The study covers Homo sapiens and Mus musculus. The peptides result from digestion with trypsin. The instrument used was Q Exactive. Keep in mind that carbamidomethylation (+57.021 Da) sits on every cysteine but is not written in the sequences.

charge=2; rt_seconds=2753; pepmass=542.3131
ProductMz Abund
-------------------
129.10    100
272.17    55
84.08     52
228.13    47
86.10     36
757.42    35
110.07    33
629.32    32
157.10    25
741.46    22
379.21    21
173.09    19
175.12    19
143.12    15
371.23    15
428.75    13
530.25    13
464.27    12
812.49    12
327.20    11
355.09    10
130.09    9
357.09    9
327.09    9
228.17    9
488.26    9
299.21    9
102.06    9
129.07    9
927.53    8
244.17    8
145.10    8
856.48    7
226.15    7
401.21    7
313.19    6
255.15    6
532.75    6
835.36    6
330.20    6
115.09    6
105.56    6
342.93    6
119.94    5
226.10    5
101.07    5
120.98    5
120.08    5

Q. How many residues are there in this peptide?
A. Residue count: 10.

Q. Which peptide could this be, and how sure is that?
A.
#1 GVAVKVEEPR - 99%

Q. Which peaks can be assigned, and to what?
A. immonium K-NH3 (84.08), immonium E (102.06), a2 (129.10), b2 (157.10), y1 (175.12), b3 (228.13), VK internal (228.17), y2-NH3 (255.15), y2 (272.17), a4 (299.21), b4 (327.20), y6^2+ (379.21), y3 (401.21), y7^2+ (428.75), y8^2+ (464.27), y5 (629.32), y6 (757.42), y8 (927.53)